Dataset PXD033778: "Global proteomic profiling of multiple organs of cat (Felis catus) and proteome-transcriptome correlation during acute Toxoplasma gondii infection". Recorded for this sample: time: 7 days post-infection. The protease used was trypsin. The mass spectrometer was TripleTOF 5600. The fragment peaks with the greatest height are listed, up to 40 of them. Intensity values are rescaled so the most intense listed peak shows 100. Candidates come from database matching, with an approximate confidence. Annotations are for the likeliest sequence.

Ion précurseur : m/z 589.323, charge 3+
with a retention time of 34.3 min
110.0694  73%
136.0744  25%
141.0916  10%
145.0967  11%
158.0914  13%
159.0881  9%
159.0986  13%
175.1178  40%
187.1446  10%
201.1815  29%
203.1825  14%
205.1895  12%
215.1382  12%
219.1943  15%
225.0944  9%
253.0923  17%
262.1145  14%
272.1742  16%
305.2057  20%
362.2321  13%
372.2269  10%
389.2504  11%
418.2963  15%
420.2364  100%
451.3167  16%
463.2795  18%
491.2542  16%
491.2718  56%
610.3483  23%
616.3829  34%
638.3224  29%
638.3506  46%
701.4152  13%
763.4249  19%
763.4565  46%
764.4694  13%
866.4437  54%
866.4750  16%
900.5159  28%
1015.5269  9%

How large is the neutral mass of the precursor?
Take the m/z, subtract 1.00728, multiply what remains by 3, and you get 1764.947 Da.

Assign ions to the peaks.
mz,ion
175.1178,y1 +R
389.2504,y3 +TI
616.3829,y5 +NI
763.4565,y6 +F
900.5159,y7 +H
1015.5269,y8 +D
420.2364,b1 +[iTRAQ8plex]-D
491.2718,b2 +A
638.3506,b3 +F
866.4437,b5 +ID
158.0914,y1-NH3
372.2269,y3-NH3
463.2795,a2
610.3483,a3
187.1446,IT-CO internal
215.1382,IT internal
253.0923,DH internal
110.0694,immonium H

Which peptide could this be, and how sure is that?
#1 [iTRAQ8plex]-DAFIDHFNITIR, 99%